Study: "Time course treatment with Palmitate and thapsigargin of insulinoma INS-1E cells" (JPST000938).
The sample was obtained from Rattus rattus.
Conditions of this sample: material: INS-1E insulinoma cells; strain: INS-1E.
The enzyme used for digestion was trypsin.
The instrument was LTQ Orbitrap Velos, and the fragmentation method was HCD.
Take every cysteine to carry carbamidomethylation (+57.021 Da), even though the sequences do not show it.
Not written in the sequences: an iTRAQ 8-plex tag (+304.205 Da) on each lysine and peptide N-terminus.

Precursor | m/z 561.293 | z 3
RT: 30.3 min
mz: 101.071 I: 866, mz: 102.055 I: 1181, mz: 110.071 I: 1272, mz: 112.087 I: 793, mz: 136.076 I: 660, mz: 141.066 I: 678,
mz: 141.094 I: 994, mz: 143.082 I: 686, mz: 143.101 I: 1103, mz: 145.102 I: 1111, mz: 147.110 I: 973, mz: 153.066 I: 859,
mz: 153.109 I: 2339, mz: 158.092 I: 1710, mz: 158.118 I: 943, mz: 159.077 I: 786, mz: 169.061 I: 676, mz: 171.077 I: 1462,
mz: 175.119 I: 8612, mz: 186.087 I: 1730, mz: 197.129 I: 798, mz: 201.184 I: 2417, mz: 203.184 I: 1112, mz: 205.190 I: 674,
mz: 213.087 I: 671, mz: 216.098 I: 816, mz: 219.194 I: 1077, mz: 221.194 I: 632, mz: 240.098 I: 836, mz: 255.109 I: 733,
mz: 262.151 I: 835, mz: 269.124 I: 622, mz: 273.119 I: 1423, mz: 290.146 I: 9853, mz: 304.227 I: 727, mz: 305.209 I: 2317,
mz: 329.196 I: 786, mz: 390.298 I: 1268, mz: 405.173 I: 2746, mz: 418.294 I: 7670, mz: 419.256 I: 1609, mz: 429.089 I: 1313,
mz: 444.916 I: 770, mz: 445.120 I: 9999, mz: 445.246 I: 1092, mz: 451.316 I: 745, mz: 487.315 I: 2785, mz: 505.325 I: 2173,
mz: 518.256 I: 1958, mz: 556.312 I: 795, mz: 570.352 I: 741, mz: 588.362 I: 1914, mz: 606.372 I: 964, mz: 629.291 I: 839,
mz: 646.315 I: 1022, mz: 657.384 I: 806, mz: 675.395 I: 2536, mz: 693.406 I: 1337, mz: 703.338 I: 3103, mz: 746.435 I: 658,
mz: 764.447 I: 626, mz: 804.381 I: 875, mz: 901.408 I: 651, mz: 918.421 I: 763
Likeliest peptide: LSTSANTGQIDDR
Confidence in the match: confident
Could also be: none
Modifications: only the fixed ones
Chemical formula: C61[13C]7H116N21[15N]O27
Calculated mass: 1680.8585 Da
Cleavages seen: 12 of 12
Order taken from the database: none
Ions assigned: 101.071 (Q immonium) | 112.087 (R-NH3 immonium) | 141.066 (internal-SA-H2O) | 158.092 (y1-NH3) | 159.077 (internal-SA) | 175.119 (y1) | 186.087 (internal-AN) | 216.098 (internal-NT) | 273.119 (y2-NH3) | 290.146 (y2) | 305.209 (cleaved tag) | 390.298 (a1) | 405.173 (y3) | 418.294 (b1) | 487.315 (b2-H2O) | 505.325 (b2) | 518.256 (y4) | 588.362 (b3-H2O) | 606.372 (b3) | 629.291 (y5-NH3) | 646.315 (y5) | 675.395 (b4-H2O) | 693.406 (b4) | 703.338 (y6) | 746.435 (b5-H2O) | 764.447 (b5) | 804.381 (y7) | 901.408 (y8-NH3) | 918.421 (y8)